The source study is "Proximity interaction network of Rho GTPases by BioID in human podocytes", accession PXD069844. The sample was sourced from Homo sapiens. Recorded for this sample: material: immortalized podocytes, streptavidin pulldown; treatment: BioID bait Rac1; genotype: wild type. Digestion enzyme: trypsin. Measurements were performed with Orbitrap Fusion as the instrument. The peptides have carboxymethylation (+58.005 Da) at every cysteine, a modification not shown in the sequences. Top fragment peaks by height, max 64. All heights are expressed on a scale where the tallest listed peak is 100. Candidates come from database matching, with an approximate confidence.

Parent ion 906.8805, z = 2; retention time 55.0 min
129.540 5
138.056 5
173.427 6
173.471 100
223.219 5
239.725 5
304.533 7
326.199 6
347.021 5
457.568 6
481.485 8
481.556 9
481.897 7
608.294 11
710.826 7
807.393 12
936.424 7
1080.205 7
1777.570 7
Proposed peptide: ADTSLNNCEGAAGSTSEK (60%)
Observed mass: 1811.746 Da
Fragment assignments:
129.540 5 n/a
138.056 5 n/a
173.427 6 n/a
173.471 100 n/a
223.219 5 n/a
239.725 5 n/a
304.533 7 n/a
326.199 6 n/a
347.021 5 n/a
457.568 6 n/a
481.485 8 n/a
481.556 9 n/a
481.897 7 n/a
608.294 11 y6
710.826 7 n/a
807.393 12 y9
936.424 7 y10
1080.205 7 n/a
1777.570 7 n/a